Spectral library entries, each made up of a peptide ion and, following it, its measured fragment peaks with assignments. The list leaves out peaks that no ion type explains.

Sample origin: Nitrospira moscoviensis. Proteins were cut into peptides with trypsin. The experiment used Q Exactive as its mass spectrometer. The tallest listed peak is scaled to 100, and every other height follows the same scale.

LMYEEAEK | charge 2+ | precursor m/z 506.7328
productMz = 84.044; y = 9; assignment = immonium E-H2O
productMz = 84.081; y = 41; assignment = immonium K-NH3
productMz = 86.096; y = 100; assignment = immonium L/I
productMz = 101.107; y = 7; assignment = immonium K
productMz = 102.055; y = 23; assignment = immonium E
productMz = 104.053; y = 8; assignment = immonium M
productMz = 129.101; y = 48; assignment = y1-H2O
productMz = 130.086; y = 13; assignment = y1-NH3
productMz = 136.075; y = 12; assignment = immonium Y
productMz = 147.112; y = 20; assignment = y1
productMz = 217.135; y = 44; assignment = a2
productMz = 245.129; y = 9; assignment = b2
productMz = 258.142; y = 7; assignment = y2-H2O
productMz = 347.189; y = 9; assignment = y3
productMz = 476.233; y = 10; assignment = y4
productMz = 768.335; y = 28; assignment = y6
Conf.: high

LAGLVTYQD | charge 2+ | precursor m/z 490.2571
productMz = 72.081; y = 47; assignment = immonium V
productMz = 74.060; y = 5; assignment = immonium T
productMz = 84.045; y = 32; assignment = immonium Q-NH3
productMz = 86.097; y = 77; assignment = immonium L/I
productMz = 88.039; y = 10; assignment = immonium D
productMz = 101.071; y = 37; assignment = immonium Q
productMz = 116.034; y = 6; assignment = y1-H2O
productMz = 129.065; y = 4; assignment = internal AG
productMz = 134.044; y = 34; assignment = y1
productMz = 136.075; y = 100; assignment = immonium Y
productMz = 143.117; y = 7; assignment = internal GL-CO
productMz = 157.133; y = 18; assignment = a2
productMz = 171.112; y = 6; assignment = internal GL
productMz = 185.127; y = 16; assignment = b2
productMz = 185.164; y = 5; assignment = internal LV-CO
productMz = 201.123; y = 4; assignment = internal VT
productMz = 213.159; y = 5; assignment = internal LV
productMz = 237.122; y = 22; assignment = internal TY-CO
productMz = 242.148; y = 34; assignment = b3
productMz = 244.091; y = 28; assignment = y2-H2O
productMz = 245.075; y = 29; assignment = y2-NH3
productMz = 262.102; y = 14; assignment = y2
productMz = 265.116; y = 7; assignment = internal TY
productMz = 270.180; y = 6; assignment = internal GLV
productMz = 292.127; y = 11; assignment = internal YQ
productMz = 327.237; y = 18; assignment = a4
productMz = 341.217; y = 9; assignment = internal AGLV
productMz = 355.232; y = 11; assignment = b4
productMz = 408.135; y = 3; assignment = y3-NH3
productMz = 537.335; y = 5; assignment = b6-H2O
Conf.: very high

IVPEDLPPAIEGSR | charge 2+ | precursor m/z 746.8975
productMz = 112.087; y = 6; assignment = immonium R-NH3
productMz = 175.118; y = 21; assignment = y1
productMz = 185.164; y = 18; assignment = a2
productMz = 213.159; y = 5; assignment = b2
productMz = 319.171; y = 7; assignment = y3
productMz = 342.128; y = 78; assignment = internal PED
productMz = 365.196; y = 3; assignment = y7++
productMz = 413.722; y = 22; assignment = y8++
productMz = 455.211; y = 17; assignment = internal PEDL
productMz = 552.265; y = 3; assignment = internal PEDLP
productMz = 561.290; y = 3; assignment = y5
productMz = 640.824; y = 6; assignment = y12++
productMz = 729.387; y = 25; assignment = y7
productMz = 808.420; y = 3; assignment = y8-H2O
productMz = 809.412; y = 4; assignment = y8-NH3
productMz = 826.438; y = 100; assignment = y8
productMz = 939.521; y = 12; assignment = y9
productMz = 1054.541; y = 12; assignment = y10
Conf.: very high

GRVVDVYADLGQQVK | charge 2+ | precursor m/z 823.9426
productMz = 129.101; y = 42; assignment = y1-H2O
productMz = 130.085; y = 30; assignment = y1-NH3
productMz = 136.075; y = 29; assignment = immonium Y
productMz = 147.112; y = 20; assignment = y1
productMz = 158.091; y = 12; assignment = internal GQ-CO
productMz = 186.086; y = 19; assignment = internal GQ
productMz = 229.117; y = 14; assignment = internal DL
productMz = 246.179; y = 15; assignment = y2
productMz = 296.169; y = 16; assignment = b3-NH3
productMz = 299.171; y = 12; assignment = internal LGQ
productMz = 356.227; y = 18; assignment = y3-H2O
productMz = 357.211; y = 21; assignment = y3-NH3
productMz = 488.249; y = 17; assignment = b9++
productMz = 527.289; y = 60; assignment = b5
productMz = 626.359; y = 21; assignment = b6
productMz = 672.404; y = 23; assignment = y6
productMz = 789.424; y = 14; assignment = b7
productMz = 975.480; y = 100; assignment = b9
productMz = 1088.559; y = 17; assignment = b10
productMz = 1145.586; y = 27; assignment = b11
productMz = 1273.640; y = 29; assignment = b12
productMz = 1401.701; y = 17; assignment = b13
Conf.: very high